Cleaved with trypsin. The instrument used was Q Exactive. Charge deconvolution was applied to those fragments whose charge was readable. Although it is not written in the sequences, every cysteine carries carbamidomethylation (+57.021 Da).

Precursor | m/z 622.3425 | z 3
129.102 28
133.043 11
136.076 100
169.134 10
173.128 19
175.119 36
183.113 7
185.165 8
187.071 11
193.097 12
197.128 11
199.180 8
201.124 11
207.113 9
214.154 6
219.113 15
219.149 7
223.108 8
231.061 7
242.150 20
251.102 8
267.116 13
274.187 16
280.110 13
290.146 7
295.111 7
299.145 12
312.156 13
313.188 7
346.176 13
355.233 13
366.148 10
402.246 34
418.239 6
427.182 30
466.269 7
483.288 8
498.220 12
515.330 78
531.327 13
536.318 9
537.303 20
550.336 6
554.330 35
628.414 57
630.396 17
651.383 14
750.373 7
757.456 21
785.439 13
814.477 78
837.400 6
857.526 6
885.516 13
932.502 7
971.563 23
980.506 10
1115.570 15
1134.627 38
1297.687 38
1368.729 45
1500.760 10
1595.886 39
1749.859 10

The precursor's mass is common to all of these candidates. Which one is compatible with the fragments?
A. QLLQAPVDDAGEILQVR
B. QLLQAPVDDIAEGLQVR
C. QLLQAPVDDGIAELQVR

(A)
How many b and y ions does each candidate match? 15 for A, 12 for B and 12 for C.

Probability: 99%
Peak identities: 169.134: PV-CO internal; 175.119: y1; 187.071: DA internal; 197.128: PV internal; 214.154: a2; 231.061: DD internal; 242.150: b2; 274.187: y2; 312.156: PVD internal; 313.188: LQA internal; 355.233: b3; 402.246: y3; 427.182: PVDD internal; 466.269: b4-NH3; 483.288: b4; 498.220: PVDDA internal; 515.330: y4; 536.318: b5-H2O; 537.303: b5-NH3; 554.330: b5; 628.414: y5; 651.383: b6; 757.456: y6; 814.477: y7; 885.516: y8; 980.506: b9; 1115.570: y10